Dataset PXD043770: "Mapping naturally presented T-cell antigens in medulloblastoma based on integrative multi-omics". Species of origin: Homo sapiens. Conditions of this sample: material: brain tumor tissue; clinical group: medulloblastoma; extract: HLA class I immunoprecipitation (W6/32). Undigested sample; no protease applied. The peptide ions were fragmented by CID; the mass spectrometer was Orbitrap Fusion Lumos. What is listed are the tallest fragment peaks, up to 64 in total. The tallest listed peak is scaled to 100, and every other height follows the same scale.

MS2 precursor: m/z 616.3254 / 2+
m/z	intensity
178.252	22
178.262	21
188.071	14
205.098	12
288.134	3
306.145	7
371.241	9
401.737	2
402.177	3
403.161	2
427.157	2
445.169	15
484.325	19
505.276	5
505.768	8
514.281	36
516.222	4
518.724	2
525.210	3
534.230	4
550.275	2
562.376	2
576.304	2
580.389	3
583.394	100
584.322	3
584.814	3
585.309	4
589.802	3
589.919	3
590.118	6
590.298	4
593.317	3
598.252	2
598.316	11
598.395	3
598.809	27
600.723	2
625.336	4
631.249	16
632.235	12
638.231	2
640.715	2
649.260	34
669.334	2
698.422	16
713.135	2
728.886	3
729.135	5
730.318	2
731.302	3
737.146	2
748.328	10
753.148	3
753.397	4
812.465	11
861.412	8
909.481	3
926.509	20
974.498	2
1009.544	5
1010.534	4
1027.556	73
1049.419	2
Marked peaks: 205.098 [y1]; 288.134 [y2-H2O]; 306.145 [y2]; 371.241 [b3]; 402.177 [y3-H2O]; 403.161 [y3-NH3]; 445.169 [int DNNT]; 484.325 [b4]; 505.276 [b9-H2O++]; 505.768 [b9-NH3++]; 514.281 [b9++]; 516.222 [y4-H2O]; 534.230 [y4]; 583.394 [b5]; 631.249 [y5-H2O]; 632.235 [y5-NH3]; 649.260 [y5]; 698.422 [b6]; 730.318 [y6-H2O]; 731.302 [y6-NH3]; 748.328 [y6]; 812.465 [b7]; 861.412 [y7]; 909.481 [b8-NH3]; 926.509 [b8]; 974.498 [y8]; 1009.544 [b9-H2O]; 1010.534 [b9-NH3]; 1027.556 [b9]
Peptide candidates:
- RTILVDNNTW, 0.99
Formula: C54H86N16O17 | Theoretical neutral mass: 1230.6357 Da | Intensity explained: 71% | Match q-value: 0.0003 | Source protein: Dolichyl-diphosphooligosaccharide--protein glycosyltransferase subunit STT3A (STT3A, P46977) | Observed mass: 1230.636 Da